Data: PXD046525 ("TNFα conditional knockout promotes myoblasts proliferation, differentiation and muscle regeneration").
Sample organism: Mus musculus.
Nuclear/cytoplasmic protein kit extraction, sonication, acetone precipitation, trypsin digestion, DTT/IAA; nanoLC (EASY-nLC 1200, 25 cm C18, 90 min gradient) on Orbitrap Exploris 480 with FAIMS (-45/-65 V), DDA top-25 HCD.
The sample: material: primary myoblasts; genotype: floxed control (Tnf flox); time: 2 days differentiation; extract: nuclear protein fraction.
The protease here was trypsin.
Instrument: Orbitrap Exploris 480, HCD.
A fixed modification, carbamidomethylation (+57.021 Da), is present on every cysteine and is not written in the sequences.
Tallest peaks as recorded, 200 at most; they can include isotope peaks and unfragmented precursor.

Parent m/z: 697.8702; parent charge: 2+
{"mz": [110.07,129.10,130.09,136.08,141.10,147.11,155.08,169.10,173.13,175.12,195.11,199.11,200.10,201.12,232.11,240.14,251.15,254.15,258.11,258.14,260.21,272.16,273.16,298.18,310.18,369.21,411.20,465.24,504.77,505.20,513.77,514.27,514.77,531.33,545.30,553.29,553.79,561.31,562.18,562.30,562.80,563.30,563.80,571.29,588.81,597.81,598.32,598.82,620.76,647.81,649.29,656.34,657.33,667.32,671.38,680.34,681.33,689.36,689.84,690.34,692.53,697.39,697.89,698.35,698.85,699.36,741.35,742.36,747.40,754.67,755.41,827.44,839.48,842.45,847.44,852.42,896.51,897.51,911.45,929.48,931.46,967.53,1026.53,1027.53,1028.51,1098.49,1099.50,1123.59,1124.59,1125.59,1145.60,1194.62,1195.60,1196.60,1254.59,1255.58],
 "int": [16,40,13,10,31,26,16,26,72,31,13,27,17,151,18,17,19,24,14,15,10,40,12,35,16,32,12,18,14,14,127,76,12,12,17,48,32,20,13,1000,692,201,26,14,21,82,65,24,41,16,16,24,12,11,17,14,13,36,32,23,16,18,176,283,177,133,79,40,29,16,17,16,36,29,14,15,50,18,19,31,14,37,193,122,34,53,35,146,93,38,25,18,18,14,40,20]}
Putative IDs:
- SLAPPSSSHTAIAR (90%)
Modifications: none
Share of listed intensity explained: 59%
Bond coverage: 8 of 13
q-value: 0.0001
Protein match: Nuclear receptor corepressor 2 (Ncor2, Q9WU42)
Protein positions: 1938-1951
Taxon: Mus musculus
Peak assignments:
imm. H: 110.07
int(AP-CO): 141.10
int(AP): 169.10
a2: 173.13
y1: 175.12
int(PP): 195.11
b2: 201.12
b3-H2O: 254.15
b3: 272.16
b3+i: 273.16
b4: 369.21
y9(2+): 465.24
y10-H2O(2+): 504.77
y10(2+): 513.77
y10(2+)+i: 514.27
y10(2+)+2i: 514.77
y5: 531.33
y11(2+): 562.30
y11(2+)+i: 562.80
y11(2+)+2i: 563.30
y11(2+)+3i: 563.80
y12-H2O(2+): 588.81
y12(2+): 597.81
prec-NH3(2+): 689.36
y7: 755.41
y8: 842.45
y9: 929.48
y10: 1026.53
y11: 1123.59
y11+i: 1124.59
y11+2i: 1125.59
y12: 1194.62